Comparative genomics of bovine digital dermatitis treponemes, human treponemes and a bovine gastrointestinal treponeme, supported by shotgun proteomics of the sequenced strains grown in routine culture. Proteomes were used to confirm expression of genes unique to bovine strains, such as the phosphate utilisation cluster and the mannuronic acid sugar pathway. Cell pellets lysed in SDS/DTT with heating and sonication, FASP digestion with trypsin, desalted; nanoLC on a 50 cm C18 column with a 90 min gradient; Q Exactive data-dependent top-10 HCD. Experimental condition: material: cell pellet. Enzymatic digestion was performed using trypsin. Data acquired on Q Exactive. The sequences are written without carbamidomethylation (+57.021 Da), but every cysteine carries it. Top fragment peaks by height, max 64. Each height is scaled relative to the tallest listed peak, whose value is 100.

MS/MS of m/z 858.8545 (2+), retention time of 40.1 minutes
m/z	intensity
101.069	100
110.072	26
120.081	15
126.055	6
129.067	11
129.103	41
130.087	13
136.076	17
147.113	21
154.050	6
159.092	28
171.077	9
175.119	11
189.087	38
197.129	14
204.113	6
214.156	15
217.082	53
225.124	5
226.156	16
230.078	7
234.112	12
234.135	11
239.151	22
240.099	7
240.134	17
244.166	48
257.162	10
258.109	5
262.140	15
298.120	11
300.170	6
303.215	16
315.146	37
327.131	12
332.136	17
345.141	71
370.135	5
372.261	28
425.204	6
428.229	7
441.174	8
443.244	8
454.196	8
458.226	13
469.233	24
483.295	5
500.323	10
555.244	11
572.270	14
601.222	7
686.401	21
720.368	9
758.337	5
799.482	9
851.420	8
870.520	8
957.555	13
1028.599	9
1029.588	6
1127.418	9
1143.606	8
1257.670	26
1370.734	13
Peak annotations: 147.113 [y1 +K]; 262.140 [y2 +D]; 425.204 [y3 +Y]; 572.270 [y4 +F]; 758.337 [y6 +AD]; 129.103 [y1-H2O]; 130.087 [y1-NH3]; 555.244 [y4-NH3]; 332.136 [b3-H2O]; 1127.418 [b11-H2O]; 110.072 [imm. H]; 120.081 [imm. F]; 136.076 [imm. Y]
Interpretation: HPDSFCSGAADFYDK
Confidence: probable
Modifications: only the fixed ones; Molecular formula: C75H101N19O26S; Monoisotopic mass: 1715.6886 Da; Precursor mass error: +3.4 ppm; Bond coverage: 5 of 14; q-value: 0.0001; Observed mass: 1715.694 Da; Residues whose order the peaks leave open: H1-A9, A10-D11
Probable co-eluting peptide: SEQINDASALWQKPK [z=2] - 217.082 [b2]; 244.166 [y2]; 345.141 [b3]; 372.261 [y3]; 458.226 [b4]; 500.323 [y4]; 686.401 [y5]; 799.482 [y6]; 870.520 [y7]; 957.555 [y8]